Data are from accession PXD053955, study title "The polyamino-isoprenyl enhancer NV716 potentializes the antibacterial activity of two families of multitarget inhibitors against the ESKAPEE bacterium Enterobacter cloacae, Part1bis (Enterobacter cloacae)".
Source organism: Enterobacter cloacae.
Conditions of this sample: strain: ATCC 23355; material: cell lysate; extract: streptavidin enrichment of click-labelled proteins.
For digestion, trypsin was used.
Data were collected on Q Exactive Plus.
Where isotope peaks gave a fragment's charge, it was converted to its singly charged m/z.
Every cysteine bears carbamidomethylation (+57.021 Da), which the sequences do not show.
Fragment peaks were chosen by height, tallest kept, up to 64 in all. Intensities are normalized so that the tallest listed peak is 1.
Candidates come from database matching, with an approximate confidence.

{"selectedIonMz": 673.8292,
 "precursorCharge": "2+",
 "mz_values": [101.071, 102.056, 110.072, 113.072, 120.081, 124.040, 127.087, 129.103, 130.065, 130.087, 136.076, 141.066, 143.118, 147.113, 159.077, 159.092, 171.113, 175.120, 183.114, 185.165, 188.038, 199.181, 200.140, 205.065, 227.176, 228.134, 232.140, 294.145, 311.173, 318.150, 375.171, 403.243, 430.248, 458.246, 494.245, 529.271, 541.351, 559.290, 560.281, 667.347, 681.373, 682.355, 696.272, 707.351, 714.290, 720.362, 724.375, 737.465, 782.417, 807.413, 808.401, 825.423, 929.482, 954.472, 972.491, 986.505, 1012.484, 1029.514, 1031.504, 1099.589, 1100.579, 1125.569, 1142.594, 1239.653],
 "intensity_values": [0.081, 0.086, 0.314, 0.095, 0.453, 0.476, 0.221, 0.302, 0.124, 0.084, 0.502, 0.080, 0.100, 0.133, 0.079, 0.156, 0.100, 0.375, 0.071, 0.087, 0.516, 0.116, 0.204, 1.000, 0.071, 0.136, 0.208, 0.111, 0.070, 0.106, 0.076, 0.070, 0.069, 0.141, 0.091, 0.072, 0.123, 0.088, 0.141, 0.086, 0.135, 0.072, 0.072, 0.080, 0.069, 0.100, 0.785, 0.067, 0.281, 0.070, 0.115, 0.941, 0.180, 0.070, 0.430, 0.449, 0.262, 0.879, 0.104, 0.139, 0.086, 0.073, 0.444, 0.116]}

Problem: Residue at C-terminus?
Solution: The residue is arginine (R).

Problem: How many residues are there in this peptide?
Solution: Peptide length = 12 residues.

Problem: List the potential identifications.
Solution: {"GM[+15.9949]LGFTGTYK[+43.0058]GR": "90%"}

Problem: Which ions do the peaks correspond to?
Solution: 175.120 -> y1, 232.140 -> y2, 403.243 -> y3, 724.375 -> y6, 825.423 -> y7, 972.491 -> y8, 1029.514 -> y9, 1142.594 -> y10, 205.065 -> b2, 318.150 -> b3, 375.171 -> b4, 707.351 -> y6-NH3, 807.413 -> y7-H2O, 808.401 -> y7-NH3, 1012.484 -> y9-NH3, 1125.569 -> y10-NH3, 141.066 -> b2-CH4SO, 311.173 -> b4-CH4SO, 559.290 -> b6-CH4SO, 143.118 -> int. LG-CO, 159.077 -> int. TG, 171.113 -> int. LG, 120.081 -> immonium F, 136.076 -> immonium Y

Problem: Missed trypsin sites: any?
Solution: Missed cleavages: none.

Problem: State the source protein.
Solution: Purine nucleoside phosphorylase DeoD-type (deoD, A0A144DXX3), residues 45 to 56.